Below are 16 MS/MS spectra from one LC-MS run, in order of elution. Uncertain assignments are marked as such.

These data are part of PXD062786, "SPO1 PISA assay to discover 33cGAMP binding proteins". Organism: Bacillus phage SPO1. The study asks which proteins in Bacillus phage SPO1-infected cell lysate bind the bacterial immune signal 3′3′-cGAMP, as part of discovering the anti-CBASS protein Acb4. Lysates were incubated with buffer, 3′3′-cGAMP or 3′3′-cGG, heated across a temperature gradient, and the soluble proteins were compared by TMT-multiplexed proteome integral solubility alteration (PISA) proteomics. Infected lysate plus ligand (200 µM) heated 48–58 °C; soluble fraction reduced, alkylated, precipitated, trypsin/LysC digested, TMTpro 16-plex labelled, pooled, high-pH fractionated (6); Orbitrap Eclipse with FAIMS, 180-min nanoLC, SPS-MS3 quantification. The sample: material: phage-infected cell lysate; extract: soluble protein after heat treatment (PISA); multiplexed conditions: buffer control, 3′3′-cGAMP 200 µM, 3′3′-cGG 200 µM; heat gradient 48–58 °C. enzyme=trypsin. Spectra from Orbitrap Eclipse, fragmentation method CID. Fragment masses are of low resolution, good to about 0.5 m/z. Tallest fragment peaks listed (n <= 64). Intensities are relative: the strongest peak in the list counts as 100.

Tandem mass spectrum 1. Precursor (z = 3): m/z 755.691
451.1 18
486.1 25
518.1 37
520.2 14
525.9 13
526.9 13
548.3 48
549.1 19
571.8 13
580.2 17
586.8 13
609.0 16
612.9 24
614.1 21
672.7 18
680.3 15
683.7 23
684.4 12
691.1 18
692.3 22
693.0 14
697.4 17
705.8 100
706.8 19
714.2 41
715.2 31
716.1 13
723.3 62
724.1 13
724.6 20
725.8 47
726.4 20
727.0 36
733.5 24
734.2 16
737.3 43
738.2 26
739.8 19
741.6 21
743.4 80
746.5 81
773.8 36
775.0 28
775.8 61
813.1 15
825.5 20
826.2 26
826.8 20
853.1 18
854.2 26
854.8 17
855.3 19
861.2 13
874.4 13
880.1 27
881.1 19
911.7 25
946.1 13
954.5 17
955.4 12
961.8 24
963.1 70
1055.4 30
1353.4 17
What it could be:
1. [TMTpro]-EETTDPDTQEVTSTSYR as its M+2 isotope (prob. 80%)
Peak labels:
* 525.9 = y4
* 612.9 = y5 +S
* 714.2 = y6 +T
* 813.1 = y7 +V
* 692.3 = y12++
* 880.1 = b5
* 725.8 = b10++
* 775.8 = b11++ +V
* 963.1 = b15++
* 881.1 = b5 M+1

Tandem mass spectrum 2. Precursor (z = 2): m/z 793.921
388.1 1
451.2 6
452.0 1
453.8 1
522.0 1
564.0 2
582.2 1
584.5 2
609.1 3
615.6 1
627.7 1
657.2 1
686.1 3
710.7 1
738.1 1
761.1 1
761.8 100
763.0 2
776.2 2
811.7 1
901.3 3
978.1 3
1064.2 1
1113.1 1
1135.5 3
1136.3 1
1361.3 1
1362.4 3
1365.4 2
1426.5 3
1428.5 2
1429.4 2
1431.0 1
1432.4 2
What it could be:
1. [TMTpro]-M[Oxidation]AYYESAK[TMTpro] (prob. 90%)
Calculated monoisotopic mass: 1585.8307 Da | Bonds covered: 3 of 7
Peak labels:
* 609.1 = y3 +SAK[TMTpro]
* 901.3 = y5 +YE
* 1135.5 = y7 +AY
* 686.1 = b3 +[TMTpro]-M[Oxidation]AY
* 978.1 = b5 +YE

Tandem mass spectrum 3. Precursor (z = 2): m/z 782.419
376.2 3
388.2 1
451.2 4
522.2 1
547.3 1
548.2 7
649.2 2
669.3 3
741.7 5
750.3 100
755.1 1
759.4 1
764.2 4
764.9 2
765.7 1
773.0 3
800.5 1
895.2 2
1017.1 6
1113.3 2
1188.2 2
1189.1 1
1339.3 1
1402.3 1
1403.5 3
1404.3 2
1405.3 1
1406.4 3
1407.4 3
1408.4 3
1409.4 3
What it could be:
1. [TMTpro]-AM[Oxidation]NEEFAK[TMTpro] (prob. 65%)
Peak labels:
* 451.2 = y1 +K[TMTpro]
* 522.2 = y2 +A
* 669.3 = y3 +F
* 376.2 = b1 +[TMTpro]-A
* 1113.3 = b7

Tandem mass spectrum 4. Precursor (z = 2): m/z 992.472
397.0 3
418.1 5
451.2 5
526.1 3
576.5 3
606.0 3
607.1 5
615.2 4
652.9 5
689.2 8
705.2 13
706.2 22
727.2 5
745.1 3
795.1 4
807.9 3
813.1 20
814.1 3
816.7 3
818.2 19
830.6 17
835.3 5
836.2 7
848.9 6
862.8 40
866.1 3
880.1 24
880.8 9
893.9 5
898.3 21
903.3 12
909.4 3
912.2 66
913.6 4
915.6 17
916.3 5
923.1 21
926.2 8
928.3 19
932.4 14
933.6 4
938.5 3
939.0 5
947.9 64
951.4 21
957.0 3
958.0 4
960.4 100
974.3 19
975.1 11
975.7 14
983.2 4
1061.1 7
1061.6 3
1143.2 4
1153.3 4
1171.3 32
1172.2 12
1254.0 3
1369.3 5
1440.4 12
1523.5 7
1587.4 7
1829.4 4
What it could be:
1. [TMTpro]-SQSSNDTFPTAM[Oxidation]HVAA (prob. 99%)
Calculated monoisotopic mass: 1982.9328 Da | Bonds covered: 10 of 15
Peak labels:
* 397.0 = y4
* 615.2 = y6 +AM[Oxidation]
* 813.1 = y8 +PT
* 960.4 = y9 +F
* 1061.1 = y10 +T
* 689.2 = y13++ +SND
* 607.1 = b3 +[TMTpro]-SQS
* 923.1 = b6 +SND
* 1171.3 = b8 +TF
* 1369.3 = b10 +PT
* 1440.4 = b11 +A
* 1587.4 = b12 +M[Oxidation]
* 862.8 = b13++ +H
* 912.2 = b14++ +V
* 947.9 = b15++ +A
* 526.1 = y5-H2O
* 795.1 = y8-H2O
* 1153.3 = b8-H2O
* 903.3 = b14-H2O++
* 1143.2 = a8
* 983.2 = prec-H2O++
* 814.1 = y8 M+1
* 1172.2 = b8 M+1

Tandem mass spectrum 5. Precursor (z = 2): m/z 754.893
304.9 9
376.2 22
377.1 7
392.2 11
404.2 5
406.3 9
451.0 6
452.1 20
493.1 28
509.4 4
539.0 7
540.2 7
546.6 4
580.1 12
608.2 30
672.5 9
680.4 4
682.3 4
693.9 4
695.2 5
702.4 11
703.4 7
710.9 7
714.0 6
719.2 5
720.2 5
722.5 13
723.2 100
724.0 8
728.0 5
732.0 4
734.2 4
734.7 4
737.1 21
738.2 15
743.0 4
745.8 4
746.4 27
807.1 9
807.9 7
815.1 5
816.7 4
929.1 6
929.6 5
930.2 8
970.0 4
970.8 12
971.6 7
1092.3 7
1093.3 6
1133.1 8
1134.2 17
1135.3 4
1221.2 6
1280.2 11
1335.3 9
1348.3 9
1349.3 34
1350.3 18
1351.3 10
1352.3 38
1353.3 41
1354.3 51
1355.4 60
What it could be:
1. [TMTpro]-AYYLNYQNR (prob. 65%)
Peak labels:
* 580.1 = y4
* 807.1 = y6 +LN
* 404.2 = y6++
* 376.2 = b1 +[TMTpro]-A
* 702.4 = b3 +YY
* 929.6 = b5 +LN
* 377.1 = b1 M+1

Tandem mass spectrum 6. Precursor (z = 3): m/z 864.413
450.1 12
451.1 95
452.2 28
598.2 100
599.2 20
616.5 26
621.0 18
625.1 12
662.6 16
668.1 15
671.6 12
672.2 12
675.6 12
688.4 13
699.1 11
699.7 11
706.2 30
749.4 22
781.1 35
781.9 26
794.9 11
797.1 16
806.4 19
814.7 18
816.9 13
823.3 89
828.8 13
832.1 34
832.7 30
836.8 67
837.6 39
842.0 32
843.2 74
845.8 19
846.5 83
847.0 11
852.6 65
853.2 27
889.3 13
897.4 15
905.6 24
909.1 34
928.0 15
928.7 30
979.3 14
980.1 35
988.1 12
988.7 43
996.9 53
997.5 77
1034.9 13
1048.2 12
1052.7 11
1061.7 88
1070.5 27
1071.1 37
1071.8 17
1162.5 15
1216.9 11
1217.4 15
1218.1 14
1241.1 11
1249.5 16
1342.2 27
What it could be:
1. [TMTpro]-M[Oxidation]DTIQANM[Dioxidation]TSSMDNTFK[TMTpro] (prob. 55%)
2. [TMTpro]-M[Oxidation]DTIQANMTSSM[Dioxidation]DNTFK[TMTpro] (prob. 35%)
Peak labels for the first candidate:
* 451.1 = y1 +K[TMTpro]
* 598.2 = y2 +F
* 699.1 = y3 +T
* 749.4 = y10++
* 806.4 = y11++ +N
* 842.0 = y12++ +A
* 1070.5 = y16++
* 668.1 = b3 +[TMTpro]-M[Oxidation]DT
* 781.1 = b4 +I
* 909.1 = b5 +Q
* 980.1 = b6 +A
* 832.1 = b12++
* 997.5 = b15++ +DNT
* 1071.1 = b16++ +F
* 823.3 = b12-H2O++
* 599.2 = y2 M+1

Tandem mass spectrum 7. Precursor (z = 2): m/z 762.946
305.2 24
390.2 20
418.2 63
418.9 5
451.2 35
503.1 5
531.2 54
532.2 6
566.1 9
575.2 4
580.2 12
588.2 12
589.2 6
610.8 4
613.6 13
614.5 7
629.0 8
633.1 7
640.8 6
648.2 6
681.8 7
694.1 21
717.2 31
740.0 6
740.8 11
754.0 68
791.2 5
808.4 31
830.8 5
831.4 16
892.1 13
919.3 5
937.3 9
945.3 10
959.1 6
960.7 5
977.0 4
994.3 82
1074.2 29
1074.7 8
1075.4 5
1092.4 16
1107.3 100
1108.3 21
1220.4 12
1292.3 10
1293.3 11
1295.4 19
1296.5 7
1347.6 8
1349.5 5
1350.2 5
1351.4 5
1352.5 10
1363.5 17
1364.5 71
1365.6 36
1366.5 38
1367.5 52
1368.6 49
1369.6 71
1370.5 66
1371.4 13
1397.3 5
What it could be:
1. [TMTpro]-ILGENNEK[TMTpro] (prob. 99%)
Calculated monoisotopic mass: 1523.8805 Da | Bonds covered: 7 of 7
Peak labels:
* 451.2 = y1 +K[TMTpro]
* 580.2 = y2 +E
* 694.1 = y3 +N
* 808.4 = y4 +N
* 937.3 = y5 +E
* 994.3 = y6 +G
* 1107.3 = y7 +L
* 418.2 = b1 +[TMTpro]-I
* 531.2 = b2 +L
* 588.2 = b3 +G
* 717.2 = b4 +E
* 831.4 = b5 +N
* 945.3 = b6 +N
* 791.2 = y4-NH3
* 919.3 = y5-H2O
* 390.2 = a1
* 503.1 = a2
* 754.0 = prec-H2O++
* 532.2 = b2 M+1
* 1108.3 = y7 M+1

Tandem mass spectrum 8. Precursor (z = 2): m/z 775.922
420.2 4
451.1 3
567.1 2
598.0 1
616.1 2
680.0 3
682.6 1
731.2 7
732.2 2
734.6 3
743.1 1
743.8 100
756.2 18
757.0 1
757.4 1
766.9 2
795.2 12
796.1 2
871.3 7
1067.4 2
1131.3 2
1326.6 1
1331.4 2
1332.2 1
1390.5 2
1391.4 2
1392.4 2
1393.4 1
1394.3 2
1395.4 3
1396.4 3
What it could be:
1. [TMTpro]-DM[Oxidation]IN[Deamidated]GTFK[TMTpro] (prob. 99%)
Calculated monoisotopic mass: 1549.8307 Da | Bonds covered: 4 of 7
Peak labels:
* 451.1 = y1 +K[TMTpro]
* 756.2 = y4 +GTF
* 871.3 = y5 +N[Deamidated]
* 1131.3 = y7 +M[Oxidation]I
* 420.2 = b1 +[TMTpro]-D
* 680.0 = b3 +M[Oxidation]I
* 795.2 = b4 +N[Deamidated]
* 766.9 = prec-H2O++
* 757.0 = y4 M+1
* 796.1 = b4 M+1

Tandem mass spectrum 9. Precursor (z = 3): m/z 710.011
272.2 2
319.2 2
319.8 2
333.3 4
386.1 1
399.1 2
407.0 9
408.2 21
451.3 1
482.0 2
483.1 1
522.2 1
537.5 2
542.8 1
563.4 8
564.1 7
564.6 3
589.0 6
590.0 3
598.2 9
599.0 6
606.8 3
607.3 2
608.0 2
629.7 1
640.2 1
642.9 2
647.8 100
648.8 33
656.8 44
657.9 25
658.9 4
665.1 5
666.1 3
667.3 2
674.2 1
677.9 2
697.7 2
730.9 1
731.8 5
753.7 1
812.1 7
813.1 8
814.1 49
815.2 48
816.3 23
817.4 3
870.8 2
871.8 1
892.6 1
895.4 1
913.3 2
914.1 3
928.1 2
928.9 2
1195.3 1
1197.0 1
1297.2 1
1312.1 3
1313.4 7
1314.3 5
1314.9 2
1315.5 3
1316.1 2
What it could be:
1. [TMTpro]-M[Oxidation]NVFPDTSVPDSENPR as its M+3 isotope (prob. 35%)
Peak labels:
* 814.1 = y7
* 408.2 = y7++
* 1313.4 = y12
* 665.1 = b3 +[TMTpro]-M[Oxidation]NV
* 812.1 = b4 +F
* 563.4 = b7++ +PDT
* 606.8 = b8++ +S
* 598.2 = b8-H2O++ or b8-NH3++
* 656.8 = b9++ or y12++
* 1314.3 = y12 M+1

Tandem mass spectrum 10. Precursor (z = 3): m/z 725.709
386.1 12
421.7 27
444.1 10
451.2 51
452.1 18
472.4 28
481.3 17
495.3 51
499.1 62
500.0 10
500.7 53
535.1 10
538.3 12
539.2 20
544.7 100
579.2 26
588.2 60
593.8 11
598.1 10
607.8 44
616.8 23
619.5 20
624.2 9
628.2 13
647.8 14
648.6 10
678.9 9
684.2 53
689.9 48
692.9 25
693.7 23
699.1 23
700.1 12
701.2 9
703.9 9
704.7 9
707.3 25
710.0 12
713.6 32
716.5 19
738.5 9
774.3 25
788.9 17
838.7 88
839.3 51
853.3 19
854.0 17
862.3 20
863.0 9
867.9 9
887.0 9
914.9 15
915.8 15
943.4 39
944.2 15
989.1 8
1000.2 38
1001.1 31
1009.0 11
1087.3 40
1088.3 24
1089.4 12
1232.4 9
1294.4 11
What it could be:
1. [TMTpro]-HTDIAFVSGPM[Oxidation]AEPINR (prob. 99%)
Calculated monoisotopic mass: 2174.1115 Da | Bonds covered: 10 of 16
Peak labels:
* 499.1 = y4
* 628.2 = y5 +E
* 699.1 = y6 +A
* 943.4 = y8 +PM[Oxidation]
* 472.4 = y8++
* 1000.2 = y9 +G
* 500.7 = y9++
* 1087.3 = y10 +S
* 593.8 = y11++ +V
* 386.1 = b4++
* 421.7 = b5++ +A
* 495.3 = b6++ +F
* 588.2 = b8++ +VS
* 1232.4 = b9 +G
* 616.8 = b9++
* 774.3 = b12++ +PM[Oxidation]A
* 838.7 = b13++ +E
* 944.2 = b15++ +PI
* 579.2 = b8-H2O++
* 607.8 = b9-H2O++
* 544.7 = b7++ or y10++
* 500.0 = y4 M+1
* 700.1 = y6 M+1

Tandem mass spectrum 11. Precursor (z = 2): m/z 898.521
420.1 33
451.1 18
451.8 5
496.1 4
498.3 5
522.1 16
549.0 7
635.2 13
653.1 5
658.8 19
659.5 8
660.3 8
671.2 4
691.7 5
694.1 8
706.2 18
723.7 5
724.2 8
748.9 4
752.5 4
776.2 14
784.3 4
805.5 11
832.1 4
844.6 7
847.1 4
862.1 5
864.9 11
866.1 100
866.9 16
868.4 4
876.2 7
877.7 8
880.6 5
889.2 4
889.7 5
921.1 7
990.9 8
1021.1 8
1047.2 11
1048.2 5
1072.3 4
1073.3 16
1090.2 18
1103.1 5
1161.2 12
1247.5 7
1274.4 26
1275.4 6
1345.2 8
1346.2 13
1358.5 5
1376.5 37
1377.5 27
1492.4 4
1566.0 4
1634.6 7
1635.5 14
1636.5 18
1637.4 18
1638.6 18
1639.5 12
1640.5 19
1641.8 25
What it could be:
1. [TMTpro]-N[Deamidated]ETVGNAVALAK[TMTpro] (prob. 99%)
Calculated monoisotopic mass: 1795.0337 Da | Bonds covered: 9 of 11
Peak labels:
* 451.1 = y1 +K[TMTpro]
* 522.1 = y2 +A
* 635.2 = y3 +L
* 706.2 = y4 +A
* 805.5 = y5 +V
* 876.2 = y6 +A
* 1047.2 = y8 +GN
* 1247.5 = y10 +TV
* 1376.5 = y11 +E
* 420.1 = b1 +[TMTpro]-N[Deamidated]
* 549.0 = b2 +E
* 1090.2 = b8
* 1161.2 = b9 +A
* 1274.4 = b10 +L
* 1358.5 = y11-H2O
* 1072.3 = b8-H2O
* 1073.3 = b8-NH3
* 889.2 = prec-H2O++
* 1048.2 = y8 M+1
* 1275.4 = b10 M+1
* 1377.5 = y11 M+1

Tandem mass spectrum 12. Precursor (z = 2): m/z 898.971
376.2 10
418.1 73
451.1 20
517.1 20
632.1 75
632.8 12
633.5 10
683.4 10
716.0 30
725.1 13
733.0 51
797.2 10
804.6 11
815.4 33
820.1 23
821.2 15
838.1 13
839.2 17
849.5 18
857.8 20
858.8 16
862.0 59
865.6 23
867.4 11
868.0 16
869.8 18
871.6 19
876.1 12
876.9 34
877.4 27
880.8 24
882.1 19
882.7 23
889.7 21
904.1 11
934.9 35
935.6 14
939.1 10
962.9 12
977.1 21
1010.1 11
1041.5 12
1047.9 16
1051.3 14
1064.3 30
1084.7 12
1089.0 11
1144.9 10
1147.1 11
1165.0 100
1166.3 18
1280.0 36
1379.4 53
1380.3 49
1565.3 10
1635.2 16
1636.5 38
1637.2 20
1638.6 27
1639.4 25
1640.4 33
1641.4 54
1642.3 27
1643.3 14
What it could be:
1. [TMTpro]-IVDTSDEW[Dioxidation]IVQR (prob. 80%)
Peak labels:
* 862.0 = y6
* 977.1 = y7 +D
* 1379.4 = y11
* 418.1 = b1 +[TMTpro]-I
* 517.1 = b2 +V
* 632.1 = b3 +D
* 820.1 = b5 +TS
* 733.0 = y5 or b4
* 1064.3 = y8 or b7
* 889.7 = prec-H2O++
* 821.2 = b5 M+1
* 1380.3 = y11 M+1

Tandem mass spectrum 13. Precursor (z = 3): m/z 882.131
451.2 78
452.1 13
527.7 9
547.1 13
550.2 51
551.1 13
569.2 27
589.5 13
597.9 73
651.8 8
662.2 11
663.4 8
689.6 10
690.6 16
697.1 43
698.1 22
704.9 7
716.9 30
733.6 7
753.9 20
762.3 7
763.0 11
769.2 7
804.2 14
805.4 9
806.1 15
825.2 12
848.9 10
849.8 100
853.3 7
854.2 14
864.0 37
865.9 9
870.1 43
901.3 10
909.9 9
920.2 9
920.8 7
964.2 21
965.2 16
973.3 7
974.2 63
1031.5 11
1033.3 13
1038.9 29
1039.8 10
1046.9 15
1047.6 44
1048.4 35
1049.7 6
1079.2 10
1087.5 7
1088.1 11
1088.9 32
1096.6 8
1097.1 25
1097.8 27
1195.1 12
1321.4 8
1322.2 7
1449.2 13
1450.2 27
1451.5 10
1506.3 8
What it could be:
1. [TMTpro]-LEGLSNN[Deamidated]SGGSQGPTNQFVK[TMTpro] as its M+1 isotope (prob. 45%)
2. [TMTpro]-LEGLSN[Deamidated]NSGGSQGPTNQFVK[TMTpro] as its M+1 isotope (prob. 45%)
Peak labels for the first candidate:
* 451.2 = y1 +K[TMTpro]
* 550.2 = y2 +V
* 697.1 = y3 +F
* 825.2 = y4 +Q
* 569.2 = y7++ +PTN
* 597.9 = y8++ +G
* 733.6 = y11++ +GSQ
* 762.3 = y12++ +G
* 806.1 = y13++ +S
* 920.2 = y15++ +NN[Deamidated]
* 964.2 = y16++ +S
* 547.1 = b2 +[TMTpro]-LE
* 804.2 = b5 +GLS
* 1033.3 = b7 +NN[Deamidated]
* 1321.4 = b11
* 853.3 = b15++
* 909.9 = b16++ +N
* 974.2 = b17++ +Q
* 1047.6 = b18++ +F
* 1097.1 = b19++ +V
* 1088.1 = b19-H2O++
* 452.1 = y1 M+1
* 551.1 = y2 M+1
* 698.1 = y3 M+1
* 805.4 = b5 M+1

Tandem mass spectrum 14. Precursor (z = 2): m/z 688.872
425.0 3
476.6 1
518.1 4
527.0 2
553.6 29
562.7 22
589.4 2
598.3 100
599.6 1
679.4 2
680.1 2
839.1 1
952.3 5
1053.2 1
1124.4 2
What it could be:
1. [TMTpro]-YNGSLITAAY (prob. 90%)
Calculated monoisotopic mass: 1375.7308 Da | Bonds covered: 2 of 9
Peak labels:
* 425.0 = y4
* 952.3 = b6
* 1124.4 = b8 +TA

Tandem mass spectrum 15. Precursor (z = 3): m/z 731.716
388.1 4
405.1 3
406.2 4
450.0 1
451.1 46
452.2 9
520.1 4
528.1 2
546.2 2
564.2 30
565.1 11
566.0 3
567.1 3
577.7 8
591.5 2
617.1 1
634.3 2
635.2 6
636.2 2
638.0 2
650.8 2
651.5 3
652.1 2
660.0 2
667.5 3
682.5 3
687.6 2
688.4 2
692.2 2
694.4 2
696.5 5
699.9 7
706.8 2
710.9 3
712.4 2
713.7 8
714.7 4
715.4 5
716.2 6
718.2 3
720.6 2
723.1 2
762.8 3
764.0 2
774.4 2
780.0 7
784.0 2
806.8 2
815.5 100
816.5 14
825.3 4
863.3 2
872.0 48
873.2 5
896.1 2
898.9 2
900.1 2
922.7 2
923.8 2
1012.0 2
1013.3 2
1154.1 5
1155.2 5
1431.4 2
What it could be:
1. [TMTpro]-TGNDAM[Dioxidation]EVFEQALK[TMTpro] (prob. 80%)
Peak labels:
* 451.1 = y1 +K[TMTpro]
* 564.2 = y2 +L
* 635.2 = y3 +A
* 406.2 = b1 +[TMTpro]-T
* 577.7 = b8++
* 815.5 = b12++
* 872.0 = b13++ +L
* 546.2 = y2-H2O
* 452.2 = y1 M+1
* 565.1 = y2 M+1
* 636.2 = y3 M+1

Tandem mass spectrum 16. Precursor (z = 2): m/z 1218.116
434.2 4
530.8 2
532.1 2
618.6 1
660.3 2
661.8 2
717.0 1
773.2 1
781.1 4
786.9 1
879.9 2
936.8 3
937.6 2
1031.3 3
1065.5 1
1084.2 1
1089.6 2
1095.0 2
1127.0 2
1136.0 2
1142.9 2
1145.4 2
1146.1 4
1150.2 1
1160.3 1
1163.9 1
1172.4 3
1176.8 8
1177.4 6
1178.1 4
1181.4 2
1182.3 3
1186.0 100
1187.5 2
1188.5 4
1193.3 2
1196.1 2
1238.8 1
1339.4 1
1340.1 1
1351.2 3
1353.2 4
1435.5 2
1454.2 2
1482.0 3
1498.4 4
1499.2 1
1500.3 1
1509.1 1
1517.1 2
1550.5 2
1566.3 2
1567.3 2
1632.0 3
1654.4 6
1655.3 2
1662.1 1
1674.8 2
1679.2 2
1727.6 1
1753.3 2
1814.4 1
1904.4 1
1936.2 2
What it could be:
1. [TMTpro]-EM[Oxidation]TVSNIQQFYLEVQER as its M+1 isotope (prob. 70%)
Peak labels:
* 434.2 = b1 +[TMTpro]-E